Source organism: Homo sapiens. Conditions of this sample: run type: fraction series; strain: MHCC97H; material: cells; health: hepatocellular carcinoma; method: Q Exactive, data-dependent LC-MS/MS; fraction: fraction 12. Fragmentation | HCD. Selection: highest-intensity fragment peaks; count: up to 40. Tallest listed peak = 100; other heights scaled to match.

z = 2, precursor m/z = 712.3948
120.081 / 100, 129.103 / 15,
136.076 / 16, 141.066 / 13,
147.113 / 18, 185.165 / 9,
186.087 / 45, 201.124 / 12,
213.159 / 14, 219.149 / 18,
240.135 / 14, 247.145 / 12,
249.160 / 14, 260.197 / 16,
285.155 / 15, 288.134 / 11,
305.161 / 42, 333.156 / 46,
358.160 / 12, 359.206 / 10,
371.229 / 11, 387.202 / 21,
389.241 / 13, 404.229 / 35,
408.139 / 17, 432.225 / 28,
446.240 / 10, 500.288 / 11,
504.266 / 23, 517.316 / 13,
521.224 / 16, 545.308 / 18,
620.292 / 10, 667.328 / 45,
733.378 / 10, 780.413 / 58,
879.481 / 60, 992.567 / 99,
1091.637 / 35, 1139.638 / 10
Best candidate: GGAFVLVLYDELK, probability 0.50 or GGAFVLVLYDEIK, probability 0.50
The I/L forms fit the peaks equally well.
Neutral mass: 1422.775 Da
Fragment matches, taking the likeliest candidate: 147.113 [y1], 260.197 [y2], 389.241 [y3], 504.266 [y4], 667.328 [y5], 780.413 [y6], 879.481 [y7], 992.567 [y8], 1091.637 [y9], 186.087 [b3], 333.156 [b4], 432.225 [b5], 545.308 [b6], 129.103 [y1-H2O], 371.229 [y3-H2O], 305.161 [a4], 404.229 [a5], 517.316 [a6], 185.165 [int. VL-CO], 213.159 [int. VL], 219.149 [int. FV-CO], 247.145 [int. FV], 358.160 [int. DEL], 408.139 [int. YDE], 521.224 [int. LYDE], 120.081 [imm(F)], 136.076 [imm(Y)]